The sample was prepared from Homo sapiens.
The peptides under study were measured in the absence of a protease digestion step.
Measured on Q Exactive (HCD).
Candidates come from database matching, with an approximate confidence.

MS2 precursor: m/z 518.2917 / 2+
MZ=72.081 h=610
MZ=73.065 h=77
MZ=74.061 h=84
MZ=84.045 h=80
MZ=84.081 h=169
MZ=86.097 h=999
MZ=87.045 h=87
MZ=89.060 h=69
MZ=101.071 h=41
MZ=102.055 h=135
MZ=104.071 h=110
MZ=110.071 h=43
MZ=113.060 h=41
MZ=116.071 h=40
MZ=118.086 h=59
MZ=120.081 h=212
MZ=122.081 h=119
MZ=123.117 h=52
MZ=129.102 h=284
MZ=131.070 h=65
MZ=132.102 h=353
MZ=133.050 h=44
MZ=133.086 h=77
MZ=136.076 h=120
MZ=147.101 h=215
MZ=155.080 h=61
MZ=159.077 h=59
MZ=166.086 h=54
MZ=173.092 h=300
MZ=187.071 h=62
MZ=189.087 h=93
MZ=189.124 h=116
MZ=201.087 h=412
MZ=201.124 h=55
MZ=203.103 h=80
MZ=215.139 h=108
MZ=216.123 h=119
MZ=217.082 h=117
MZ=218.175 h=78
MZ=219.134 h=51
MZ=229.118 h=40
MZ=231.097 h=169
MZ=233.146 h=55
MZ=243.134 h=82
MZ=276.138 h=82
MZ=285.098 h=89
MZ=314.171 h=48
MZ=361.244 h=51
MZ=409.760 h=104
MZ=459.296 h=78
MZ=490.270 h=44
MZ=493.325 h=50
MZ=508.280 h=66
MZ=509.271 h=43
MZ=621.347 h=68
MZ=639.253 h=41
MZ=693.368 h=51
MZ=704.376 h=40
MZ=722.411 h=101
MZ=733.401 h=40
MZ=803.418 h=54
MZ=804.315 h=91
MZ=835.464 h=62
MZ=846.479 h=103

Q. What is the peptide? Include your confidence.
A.
  AELTIM(ox)KTL 0.99

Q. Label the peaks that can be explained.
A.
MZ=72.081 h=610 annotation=unknown
MZ=73.065 h=77 annotation=unknown
MZ=74.061 h=84 annotation=imm T
MZ=84.045 h=80 annotation=imm E-H2O
MZ=84.081 h=169 annotation=imm K-NH3
MZ=86.097 h=999 annotation=imm L/I
MZ=87.045 h=87 annotation=unknown
MZ=89.060 h=69 annotation=unknown
MZ=101.071 h=41 annotation=unknown
MZ=102.055 h=135 annotation=imm E
MZ=104.071 h=110 annotation=unknown
MZ=110.071 h=43 annotation=unknown
MZ=113.060 h=41 annotation=unknown
MZ=116.071 h=40 annotation=unknown
MZ=118.086 h=59 annotation=unknown
MZ=120.081 h=212 annotation=unknown
MZ=122.081 h=119 annotation=unknown
MZ=123.117 h=52 annotation=unknown
MZ=129.102 h=284 annotation=unknown
MZ=131.070 h=65 annotation=unknown
MZ=132.102 h=353 annotation=y1
MZ=133.050 h=44 annotation=unknown
MZ=133.086 h=77 annotation=unknown
MZ=136.076 h=120 annotation=unknown
MZ=147.101 h=215 annotation=unknown
MZ=155.080 h=61 annotation=unknown
MZ=159.077 h=59 annotation=unknown
MZ=166.086 h=54 annotation=unknown
MZ=173.092 h=300 annotation=a2
MZ=187.071 h=62 annotation=unknown
MZ=189.087 h=93 annotation=unknown
MZ=189.124 h=116 annotation=unknown
MZ=201.087 h=412 annotation=b2
MZ=201.124 h=55 annotation=unknown
MZ=203.103 h=80 annotation=unknown
MZ=215.139 h=108 annotation=y2-H2O
MZ=216.123 h=119 annotation=unknown
MZ=217.082 h=117 annotation=unknown
MZ=218.175 h=78 annotation=unknown
MZ=219.134 h=51 annotation=unknown
MZ=229.118 h=40 annotation=unknown
MZ=231.097 h=169 annotation=unknown
MZ=233.146 h=55 annotation=unknown
MZ=243.134 h=82 annotation=unknown
MZ=276.138 h=82 annotation=unknown
MZ=285.098 h=89 annotation=unknown
MZ=314.171 h=48 annotation=b3
MZ=361.244 h=51 annotation=y3
MZ=409.760 h=104 annotation=unknown
MZ=459.296 h=78 annotation=unknown
MZ=490.270 h=44 annotation=y4-H2O
MZ=493.325 h=50 annotation=unknown
MZ=508.280 h=66 annotation=y4
MZ=509.271 h=43 annotation=unknown
MZ=621.347 h=68 annotation=unknown
MZ=639.253 h=41 annotation=unknown
MZ=693.368 h=51 annotation=unknown
MZ=704.376 h=40 annotation=unknown
MZ=722.411 h=101 annotation=y6
MZ=733.401 h=40 annotation=unknown
MZ=803.418 h=54 annotation=unknown
MZ=804.315 h=91 annotation=unknown
MZ=835.464 h=62 annotation=unknown
MZ=846.479 h=103 annotation=unknown